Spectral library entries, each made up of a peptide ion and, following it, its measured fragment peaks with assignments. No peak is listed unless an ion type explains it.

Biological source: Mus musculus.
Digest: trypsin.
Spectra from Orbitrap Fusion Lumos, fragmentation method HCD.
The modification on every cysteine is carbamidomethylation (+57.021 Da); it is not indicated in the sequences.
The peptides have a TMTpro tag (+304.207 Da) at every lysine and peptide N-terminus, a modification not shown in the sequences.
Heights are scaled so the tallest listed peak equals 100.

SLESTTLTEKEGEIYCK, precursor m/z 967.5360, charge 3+
136.08:12 [imm(Y)]
305.21:84 [whole tag]
364.25:19 [a1+]
392.25:78 [b1+]
451.32:100 [y1+]
505.33:47 [b2+]
611.35:71 [y2+]
634.37:60 [b3+]
721.41:35 [b4+]
774.41:95 [y3+]
817.96:22 [y8++]
822.45:43 [b5+]
849.99:33 [b10++]
887.50:44 [y4+]
923.50:49 [b6+]
961.86:42 [p-NH3+++]
1007.54:66 [b13++]
1018.58:31 [b7-H2O+]
1036.58:24 [b7+]
1073.56:47 [y6+]
1137.63:33 [b8+]
1202.62:26 [y7+]
Reliability: 99%

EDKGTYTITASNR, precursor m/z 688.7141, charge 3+
175.12:82 [y1+]
305.22:29 [whole tag]
434.26:32 [b1+]
548.28:43 [y5+]
549.28:69 [b2+]
570.33:27 [b5++]
651.87:39 [b6++]
682.71:50 [p-H2O+++]
702.39:51 [b7++]
758.43:100 [y11++]
762.41:31 [y7+]
815.94:32 [y12++]
925.48:35 [y8+]
1083.54:40 [y10+]
Reliability: 98%